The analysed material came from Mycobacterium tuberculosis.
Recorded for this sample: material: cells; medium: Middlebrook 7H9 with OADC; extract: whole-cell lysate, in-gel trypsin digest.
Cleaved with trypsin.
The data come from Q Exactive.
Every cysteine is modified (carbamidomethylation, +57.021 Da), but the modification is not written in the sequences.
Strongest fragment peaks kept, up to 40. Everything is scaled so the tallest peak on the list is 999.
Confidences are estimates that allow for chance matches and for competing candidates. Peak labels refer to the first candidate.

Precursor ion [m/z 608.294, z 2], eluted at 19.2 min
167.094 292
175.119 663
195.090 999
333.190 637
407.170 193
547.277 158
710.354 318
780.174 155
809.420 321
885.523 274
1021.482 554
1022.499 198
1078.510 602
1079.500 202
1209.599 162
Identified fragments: {"175.119": "y1", "333.190": "y3", "547.277": "y5", "710.354": "y6", "809.420": "y7", "1021.482": "y9", "1078.510": "y10", "195.090": "b2", "407.170": "b4", "167.094": "a2"}
Leading candidate: HGPDVYVDSAR (confidence 99%)
Modified residues: none; Molecular formula: C52H78N16O18; Matched intensity: 83%; Bond coverage: 7 of 10; Precursor neutral mass: 1214.573 Da; Order taken from the database: P3-D4, V7-D8, S9-A10